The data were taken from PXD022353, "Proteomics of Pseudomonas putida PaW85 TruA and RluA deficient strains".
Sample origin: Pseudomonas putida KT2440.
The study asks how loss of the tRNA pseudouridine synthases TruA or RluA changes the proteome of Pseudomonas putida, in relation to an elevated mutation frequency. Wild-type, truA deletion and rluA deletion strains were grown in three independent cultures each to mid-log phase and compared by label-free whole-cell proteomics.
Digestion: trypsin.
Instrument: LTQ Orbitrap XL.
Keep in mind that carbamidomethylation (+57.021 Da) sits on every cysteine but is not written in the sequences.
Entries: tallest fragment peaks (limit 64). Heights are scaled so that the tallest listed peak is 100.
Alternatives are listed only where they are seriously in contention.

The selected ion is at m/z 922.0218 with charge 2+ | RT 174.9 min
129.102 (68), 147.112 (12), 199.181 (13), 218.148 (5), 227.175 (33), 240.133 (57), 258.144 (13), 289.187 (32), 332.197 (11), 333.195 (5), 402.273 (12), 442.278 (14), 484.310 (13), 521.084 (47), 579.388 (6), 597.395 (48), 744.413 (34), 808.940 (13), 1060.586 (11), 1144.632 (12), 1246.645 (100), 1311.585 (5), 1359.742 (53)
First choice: ILEKLGEESVETIIAAK (99%)
Modifications: none | Calculated monoisotopic mass: 1842.0350 Da | Error: -3.2 ppm | Backbone bonds with an ion: 9 of 16 | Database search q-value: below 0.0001 | Species: Pseudomonas putida | Observed mass: 1842.029 Da
Peak annotations:
ion	m/z
y1-H2O	129.102
y1	147.112
a2	199.181
y2	218.148
b2	227.175
internal EK-H2O	240.133
internal EK	258.144
y3	289.187
y4	402.273
b4	484.310
b5-H2O	579.388
b5	597.395
y14++	744.413
y15++	808.940
y10	1060.586
y12	1246.645
y13	1359.742